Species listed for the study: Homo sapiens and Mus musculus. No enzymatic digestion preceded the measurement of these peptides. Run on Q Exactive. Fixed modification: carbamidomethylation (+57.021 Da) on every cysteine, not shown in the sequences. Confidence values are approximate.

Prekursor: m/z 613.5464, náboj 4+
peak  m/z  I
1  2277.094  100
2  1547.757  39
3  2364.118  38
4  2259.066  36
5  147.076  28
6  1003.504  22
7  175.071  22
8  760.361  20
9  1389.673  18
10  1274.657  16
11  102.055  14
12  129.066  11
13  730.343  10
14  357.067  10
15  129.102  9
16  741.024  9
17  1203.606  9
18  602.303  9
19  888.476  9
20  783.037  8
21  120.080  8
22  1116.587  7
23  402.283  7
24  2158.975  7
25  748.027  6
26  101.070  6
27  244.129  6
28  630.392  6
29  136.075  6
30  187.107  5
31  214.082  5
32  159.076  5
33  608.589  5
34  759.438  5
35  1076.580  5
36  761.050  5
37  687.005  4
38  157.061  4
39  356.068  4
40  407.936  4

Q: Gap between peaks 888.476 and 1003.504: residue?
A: The gap comes to 115.028. The residue that fits is aspartate (D), residue mass 115.027.

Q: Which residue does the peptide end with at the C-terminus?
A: That is lysine (K).

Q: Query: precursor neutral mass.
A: The calculation (m/z − 1.00728) × 4 returns 2450.156 Da.

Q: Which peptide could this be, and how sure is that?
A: SSGSSRDVQGTDASLDEELDRVK (confident)

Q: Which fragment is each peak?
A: 2277.094 (y21); 1547.757 (y14); 2364.118 (y22); 2259.066 (y21-18); 147.076 (a2); 1003.504 (y8); 175.071 (b2); 1389.673 (y12); 1274.657 (y11); 102.055 (imm. E); 129.102 (y1-18); 1203.606 (y10); 888.476 (y7); 1116.587 (y9); 402.283 (y3); 101.070 (imm. Q); 630.392 (y5); 214.082 (b3-18); 159.076 (int(GT)); 759.438 (y6); 157.061 (b2-18)

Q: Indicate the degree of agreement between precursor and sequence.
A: m/z (calc) = 613.5453; error = +1.8 ppm.

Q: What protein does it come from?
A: Stomatin-like protein 2, mitochondrial (STOML2, Q9UJZ1, Homo sapiens), residues 332 to 354.

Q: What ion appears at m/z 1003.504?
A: Identity of m/z 1003.504: y8 - the last 8 residues (DEELDRVK), charge 1+.

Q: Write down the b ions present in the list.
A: b2.